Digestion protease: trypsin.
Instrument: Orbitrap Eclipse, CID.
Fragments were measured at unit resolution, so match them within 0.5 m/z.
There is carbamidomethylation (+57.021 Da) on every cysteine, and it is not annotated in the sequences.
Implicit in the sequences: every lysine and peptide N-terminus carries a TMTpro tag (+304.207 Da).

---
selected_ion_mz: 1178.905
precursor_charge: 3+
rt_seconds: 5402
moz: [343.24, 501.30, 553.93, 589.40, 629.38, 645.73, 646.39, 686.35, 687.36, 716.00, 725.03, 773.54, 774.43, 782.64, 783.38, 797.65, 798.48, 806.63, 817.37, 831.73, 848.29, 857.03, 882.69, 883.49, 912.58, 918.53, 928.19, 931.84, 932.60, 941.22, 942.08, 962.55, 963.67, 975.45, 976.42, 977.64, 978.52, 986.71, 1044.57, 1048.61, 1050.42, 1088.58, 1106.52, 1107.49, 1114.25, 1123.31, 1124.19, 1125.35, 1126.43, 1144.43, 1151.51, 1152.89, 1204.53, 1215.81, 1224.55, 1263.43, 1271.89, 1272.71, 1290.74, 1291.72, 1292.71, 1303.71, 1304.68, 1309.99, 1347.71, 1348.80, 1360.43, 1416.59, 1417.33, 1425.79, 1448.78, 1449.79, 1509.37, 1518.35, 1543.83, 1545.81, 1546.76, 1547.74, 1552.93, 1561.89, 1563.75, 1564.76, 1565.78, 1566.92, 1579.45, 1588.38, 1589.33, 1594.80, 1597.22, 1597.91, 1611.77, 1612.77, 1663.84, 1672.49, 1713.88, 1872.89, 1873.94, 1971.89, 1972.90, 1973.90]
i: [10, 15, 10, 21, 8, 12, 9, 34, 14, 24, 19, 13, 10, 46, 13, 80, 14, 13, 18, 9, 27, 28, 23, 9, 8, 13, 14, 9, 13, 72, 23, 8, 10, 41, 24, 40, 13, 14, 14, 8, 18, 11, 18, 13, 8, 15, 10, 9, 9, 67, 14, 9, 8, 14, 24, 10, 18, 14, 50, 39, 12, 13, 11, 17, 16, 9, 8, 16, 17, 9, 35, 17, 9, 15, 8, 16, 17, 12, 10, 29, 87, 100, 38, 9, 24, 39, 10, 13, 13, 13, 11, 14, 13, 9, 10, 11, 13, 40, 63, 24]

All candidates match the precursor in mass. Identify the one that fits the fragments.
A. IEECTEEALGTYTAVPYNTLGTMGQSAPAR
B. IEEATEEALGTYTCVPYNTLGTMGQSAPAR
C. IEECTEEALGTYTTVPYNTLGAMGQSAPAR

(B)
Per candidate, the matched b and y ions number 15 for A, 23 for B and 6 for C.

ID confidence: 99%
Matched peaks: 343.24 [y(3)] | 501.30 [y(5)] | 629.38 [y(6)] | 686.35 [y(7)] | 817.37 [y(8)] | 918.53 [y(9)] | 975.45 [y(10)] | 1088.58 [y(11)] | 1303.71 [y(13)] | 1563.75 [y(15)] | 782.64 [y(15)^2] | 962.55 [y(18)^2] | 1123.31 [y(21)^2] | 1106.52 [b(7)] | 1290.74 [b(9)] | 1347.71 [b(10)] | 1448.78 [b(11)] | 1611.77 [b(12)] | 1872.89 [b(14)] | 1971.89 [b(15)] | 986.71 [b(15)^2] | 1224.55 [b(19)^2] | 1597.22 [b(27)^2] | 1546.76 [y(15)-NH3] | 773.54 [y(15)-H2O^2] | 977.64 [b(15)-H2O^2 or b(6)] | 687.36 [y(7) isotope] | 976.42 [y(10) isotope] | 1107.49 [b(7) isotope] | 1291.72 [b(9) isotope] | 1304.68 [y(13) isotope] | 1348.80 [b(10) isotope] | 1449.79 [b(11) isotope] | 1547.74 [y(15)-NH3 isotope] | 1564.76 [y(15) isotope] | 1612.77 [b(12) isotope] | 1873.94 [b(14) isotope]